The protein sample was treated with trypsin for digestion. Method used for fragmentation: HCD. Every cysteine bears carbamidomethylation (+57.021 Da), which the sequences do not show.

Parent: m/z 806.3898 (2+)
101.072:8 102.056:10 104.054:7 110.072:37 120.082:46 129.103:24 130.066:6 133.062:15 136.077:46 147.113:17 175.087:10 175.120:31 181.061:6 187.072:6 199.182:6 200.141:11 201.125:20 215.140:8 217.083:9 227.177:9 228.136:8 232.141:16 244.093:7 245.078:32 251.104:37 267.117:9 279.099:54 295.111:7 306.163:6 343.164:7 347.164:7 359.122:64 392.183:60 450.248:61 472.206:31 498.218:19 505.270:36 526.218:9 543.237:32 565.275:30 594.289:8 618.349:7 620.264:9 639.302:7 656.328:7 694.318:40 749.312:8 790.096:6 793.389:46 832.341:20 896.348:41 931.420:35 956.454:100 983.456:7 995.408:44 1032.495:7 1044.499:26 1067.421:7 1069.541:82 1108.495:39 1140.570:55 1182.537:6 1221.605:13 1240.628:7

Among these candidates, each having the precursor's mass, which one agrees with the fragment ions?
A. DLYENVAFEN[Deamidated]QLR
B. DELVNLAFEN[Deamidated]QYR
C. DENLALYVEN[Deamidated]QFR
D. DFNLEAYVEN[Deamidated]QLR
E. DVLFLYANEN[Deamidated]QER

DENLALYVEN[Deamidated]QFR (C).

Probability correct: 95%
Ion assignments:
y1	175.120
y3	450.248
y4	565.275
y5	694.318
y6	793.389
y7	956.454
y8	1069.541
y9	1140.570
b2	245.078
b3	359.122
b4	472.206
b5	543.237
b6	656.328
b5-NH3	526.218
b6-NH3	639.302
a2	217.083
int(NL-CO)	200.141
int(NL)	228.136
int(EN)	244.093
int(YVE)	392.183
int(LYVE)	505.270
immonium Q	101.072
immonium E	102.056
immonium F	120.082
immonium Y	136.077